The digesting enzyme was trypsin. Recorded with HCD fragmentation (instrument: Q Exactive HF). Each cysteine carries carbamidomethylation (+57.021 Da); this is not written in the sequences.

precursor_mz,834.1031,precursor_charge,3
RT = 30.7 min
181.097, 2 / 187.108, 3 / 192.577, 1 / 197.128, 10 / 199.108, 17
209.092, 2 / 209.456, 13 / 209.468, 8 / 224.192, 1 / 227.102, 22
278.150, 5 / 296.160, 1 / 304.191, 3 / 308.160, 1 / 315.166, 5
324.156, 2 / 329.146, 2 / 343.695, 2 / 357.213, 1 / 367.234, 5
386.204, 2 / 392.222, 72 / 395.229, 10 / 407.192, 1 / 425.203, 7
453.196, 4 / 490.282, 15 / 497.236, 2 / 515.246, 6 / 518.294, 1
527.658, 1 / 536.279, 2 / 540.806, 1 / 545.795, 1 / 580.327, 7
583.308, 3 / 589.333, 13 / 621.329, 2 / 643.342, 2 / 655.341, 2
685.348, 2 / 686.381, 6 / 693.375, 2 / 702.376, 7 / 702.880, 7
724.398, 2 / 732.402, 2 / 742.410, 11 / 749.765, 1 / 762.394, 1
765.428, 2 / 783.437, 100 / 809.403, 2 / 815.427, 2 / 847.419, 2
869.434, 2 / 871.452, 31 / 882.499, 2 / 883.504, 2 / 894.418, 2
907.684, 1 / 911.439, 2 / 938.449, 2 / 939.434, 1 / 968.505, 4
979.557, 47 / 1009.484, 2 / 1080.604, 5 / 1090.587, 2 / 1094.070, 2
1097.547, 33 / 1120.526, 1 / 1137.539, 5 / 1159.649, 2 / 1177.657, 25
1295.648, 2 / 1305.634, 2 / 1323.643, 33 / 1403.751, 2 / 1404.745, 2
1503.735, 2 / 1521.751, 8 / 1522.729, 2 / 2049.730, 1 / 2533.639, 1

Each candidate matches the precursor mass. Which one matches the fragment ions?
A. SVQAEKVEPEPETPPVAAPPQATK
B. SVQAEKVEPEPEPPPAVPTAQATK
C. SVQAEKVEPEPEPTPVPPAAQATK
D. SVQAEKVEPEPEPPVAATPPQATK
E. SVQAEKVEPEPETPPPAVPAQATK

SVQAEKVEPEPEPTPVPPAAQATK, listed as C.

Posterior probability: 99%
Explained peaks: 181.097 [internal PT-H2O] | 187.108 [b2] | 197.128 [internal PV] | 199.108 [internal PT] | 209.092 [internal EP-H2O] | 227.102 [internal EP] | 278.150 [internal PTP-H2O] | 296.160 [internal PTP] | 315.166 [b3] | 324.156 [internal PEP] | 329.146 [internal QAE] | 343.695 [y7²⁺] | 357.213 [internal EKV] | 386.204 [b4] | 392.222 [y8²⁺] | 395.229 [internal PTPV] | 425.203 [internal PEPT] | 453.196 [internal EPEP] | 490.282 [y10²⁺] | 497.236 [b5-H2O] | 515.246 [b5] | 518.294 [y5] | 536.279 [internal PPAAQA] | 540.806 [y11²⁺] | 580.327 [y12-H2O²⁺] | 589.333 [y6] | 643.342 [b6] | 686.381 [y7] | 693.375 [y14-H2O²⁺] | 702.376 [y14²⁺] | 702.880 [y14²⁺ 13C] | 724.398 [b7-H2O] | 742.410 [b7] | 765.428 [y8-H2O] | 783.437 [y8] | 815.427 [y16²⁺] | 871.452 [b8] | 882.499 [y9] | 968.505 [b9] | 979.557 [y10] | 1080.604 [y11] | 1097.547 [b10] | 1159.649 [y12-H2O] | 1177.657 [y12] | 1295.648 [a12] | 1305.634 [b12-H2O] | 1323.643 [b12] | 1403.751 [y14] | 1404.745 [y14 13C] | 1503.735 [b14-H2O] | 1521.751 [b14]